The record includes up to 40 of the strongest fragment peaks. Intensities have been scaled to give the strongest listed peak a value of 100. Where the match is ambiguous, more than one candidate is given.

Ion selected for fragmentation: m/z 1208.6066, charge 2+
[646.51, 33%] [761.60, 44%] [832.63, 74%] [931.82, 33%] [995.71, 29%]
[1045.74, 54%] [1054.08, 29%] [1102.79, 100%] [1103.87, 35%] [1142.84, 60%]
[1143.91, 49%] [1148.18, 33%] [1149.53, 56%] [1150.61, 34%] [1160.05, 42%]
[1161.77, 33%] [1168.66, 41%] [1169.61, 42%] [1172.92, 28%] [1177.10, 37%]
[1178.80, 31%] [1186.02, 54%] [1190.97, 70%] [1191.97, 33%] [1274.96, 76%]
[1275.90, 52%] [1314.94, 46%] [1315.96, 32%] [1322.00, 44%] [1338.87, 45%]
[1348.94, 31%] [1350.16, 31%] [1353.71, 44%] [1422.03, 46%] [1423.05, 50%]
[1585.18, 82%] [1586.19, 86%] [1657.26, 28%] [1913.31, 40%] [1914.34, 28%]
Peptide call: VVYIVEEYFATGNVADAATDLR - 0.90
Mods: none; Molecular formula: C109H166N26O36; Precursor mass error: +1.2 ppm; Explained intensity: 53%; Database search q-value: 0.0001; Order not fixed by the main ion series: V1-Y8, A10-T11, V14-A15, T19-R22
Peak identities: 646.51 -> y6, 761.60 -> y7, 832.63 -> y8 or b7, 931.82 -> y9, 995.71 -> b8, 1045.74 -> y10, 1102.79 -> y11, 1103.87 -> y11 iso1, 1142.84 -> b9, 1143.91 -> b9 iso1, 1274.96 -> y13, 1275.90 -> y13 iso1, 1314.94 -> b11, 1315.96 -> b11 iso1, 1422.03 -> y14, 1423.05 -> y14 iso1, 1585.18 -> y15 or b14, 1913.31 -> b18, 1914.34 -> b18 iso1

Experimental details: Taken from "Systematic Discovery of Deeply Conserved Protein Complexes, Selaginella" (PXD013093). Sampled organism(s): Selaginella moellendorffii. The sample was digested using trypsin. Acquired on Orbitrap Fusion Lumos. Low-resolution MS/MS; allow 0.5 m/z on fragment masses.